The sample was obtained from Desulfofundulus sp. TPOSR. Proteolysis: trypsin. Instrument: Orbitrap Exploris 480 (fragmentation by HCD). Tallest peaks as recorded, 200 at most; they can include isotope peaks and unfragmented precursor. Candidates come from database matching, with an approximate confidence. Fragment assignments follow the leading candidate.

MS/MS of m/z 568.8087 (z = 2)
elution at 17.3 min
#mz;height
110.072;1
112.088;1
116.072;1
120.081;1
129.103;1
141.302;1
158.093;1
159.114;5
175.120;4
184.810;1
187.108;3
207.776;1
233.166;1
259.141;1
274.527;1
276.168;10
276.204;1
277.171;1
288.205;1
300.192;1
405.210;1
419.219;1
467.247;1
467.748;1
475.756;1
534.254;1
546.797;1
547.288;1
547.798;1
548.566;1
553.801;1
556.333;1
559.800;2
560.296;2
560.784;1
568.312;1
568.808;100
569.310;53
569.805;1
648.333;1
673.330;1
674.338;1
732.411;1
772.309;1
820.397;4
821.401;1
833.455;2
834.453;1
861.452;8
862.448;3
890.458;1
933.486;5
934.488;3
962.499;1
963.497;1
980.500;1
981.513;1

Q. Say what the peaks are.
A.
immonium R-NH3: 112.09
immonium F: 120.08
y1-NH3: 158.09
a2: 159.11
y1: 175.12
b2: 187.11
y2-NH3: 259.14
y2: 276.17
y2 isotope: 277.17
b3: 300.19
y3: 405.21
y6^2: 419.22
y7-NH3^2: 467.25
y7-NH3^2 isotope: 467.75
y7^2: 475.76
y4: 534.25
p-H2O^2: 559.80
p^2: 568.81
p^2 isotope: 569.31
y5-NH3: 673.33
y5-NH3 isotope: 674.34
b6: 732.41
y6-NH3: 820.40
y6-NH3 isotope: 821.40
a7: 833.46
a7 isotope: 834.45
b7: 861.45
b7 isotope: 862.45
y7-NH3: 933.49
y7-NH3 isotope: 934.49
b8: 962.50
b8 isotope: 963.50

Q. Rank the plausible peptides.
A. SVLFREETR
Confidence: near certain

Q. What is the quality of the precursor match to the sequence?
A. The expected m/z is 568.8066, making the error +3.8 ppm.